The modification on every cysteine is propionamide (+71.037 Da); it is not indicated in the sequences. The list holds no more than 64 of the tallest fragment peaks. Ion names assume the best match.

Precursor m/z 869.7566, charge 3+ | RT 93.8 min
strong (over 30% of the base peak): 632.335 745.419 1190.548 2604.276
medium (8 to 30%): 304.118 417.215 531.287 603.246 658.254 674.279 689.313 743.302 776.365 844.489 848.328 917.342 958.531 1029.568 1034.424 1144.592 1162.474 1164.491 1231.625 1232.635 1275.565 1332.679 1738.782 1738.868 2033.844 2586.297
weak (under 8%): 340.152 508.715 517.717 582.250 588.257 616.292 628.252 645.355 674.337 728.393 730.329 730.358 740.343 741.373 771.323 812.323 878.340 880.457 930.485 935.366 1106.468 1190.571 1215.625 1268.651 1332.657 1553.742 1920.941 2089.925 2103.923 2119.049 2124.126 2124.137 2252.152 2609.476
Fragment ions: y(4) at 531.287, y(5) +T at 632.335, y(6) +L at 745.419, y(7) +V at 844.489, y(8) +N at 958.531, y(9) +A at 1029.568, y(10) +D at 1144.592, y(11) +S at 1231.625, y(12) +T at 1332.679, y(17)^2+ at 880.457, y(22)^2+ at 1190.571, b(5) at 603.246, b(6) +A at 674.279, b(7) +C at 848.328, b(8) +S at 935.366, b(9) +V at 1034.424, b(11) +AG at 1162.474, b(12) +I at 1275.565, y(6)-NH3 at 728.393, b(3)-NH3 at 340.152, b(8)-H2O at 917.342, y(11) M+1 at 1232.635
Match: LNEDMACSVAGITSDANVLTNELR
Conf.: very high, 99%
PTMs: only the fixed ones
Elemental formula: C106H179N31O41S2
Matched intensity: 53%
Cleavages seen: 16 of 23
Taxon: Homo sapiens
Precursor neutral mass: 2606.248 Da
Residues the ladder does not order: L1-N2, E3-M5, A10-G11, N21-R24

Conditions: Material from Homo sapiens was analysed. Conditions of this sample: material: cerebral cortex; clinical group: Alzheimer disease; extract: sarkosyl-insoluble fraction. Digestion of the proteins employed trypsin. Data acquired on timsTOF Pro.